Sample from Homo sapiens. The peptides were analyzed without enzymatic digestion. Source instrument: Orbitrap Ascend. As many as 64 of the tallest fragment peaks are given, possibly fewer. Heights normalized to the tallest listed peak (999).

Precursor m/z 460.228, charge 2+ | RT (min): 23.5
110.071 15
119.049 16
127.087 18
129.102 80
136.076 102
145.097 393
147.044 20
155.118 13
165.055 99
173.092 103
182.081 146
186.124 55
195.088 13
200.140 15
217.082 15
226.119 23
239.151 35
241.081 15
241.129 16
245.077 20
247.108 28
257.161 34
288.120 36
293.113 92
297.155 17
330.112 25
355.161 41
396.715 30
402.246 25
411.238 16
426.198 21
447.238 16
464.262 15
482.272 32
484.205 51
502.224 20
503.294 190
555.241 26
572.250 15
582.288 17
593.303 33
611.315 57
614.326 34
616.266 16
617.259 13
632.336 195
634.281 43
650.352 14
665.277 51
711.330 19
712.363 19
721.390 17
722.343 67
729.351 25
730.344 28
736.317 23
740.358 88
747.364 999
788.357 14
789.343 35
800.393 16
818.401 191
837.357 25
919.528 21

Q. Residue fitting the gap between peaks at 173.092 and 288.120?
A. Here the gap is 115.028, a match for aspartate (D) with its residue mass of 115.027.

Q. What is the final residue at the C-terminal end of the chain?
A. It is leucine or isoleucine (L/I).

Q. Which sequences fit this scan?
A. TADETRNL
Chance of being right: 99%

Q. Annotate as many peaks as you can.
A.
* 402.25 = y3 +RNL
* 503.29 = y4 +T
* 632.34 = y5 +E
* 747.36 = y6 +D
* 818.40 = y7 +A
* 173.09 = b2 +TA
* 288.12 = b3 +D
* 788.36 = b7
* 614.33 = y5-H2O
* 729.35 = y6-H2O
* 730.34 = y6-NH3
* 800.39 = y7-H2O
* 145.10 = a2
* 217.08 = int. DE-CO
* 245.08 = int. DE
* 502.22 = int. DETR
Likely interfering peptide: GKAPGAEEY (2+), giving y1 182.08, b2 186.12, b3 257.16, b5 411.24, b6 482.27, b7 611.32, y6 665.28, y7 736.32, b8 740.36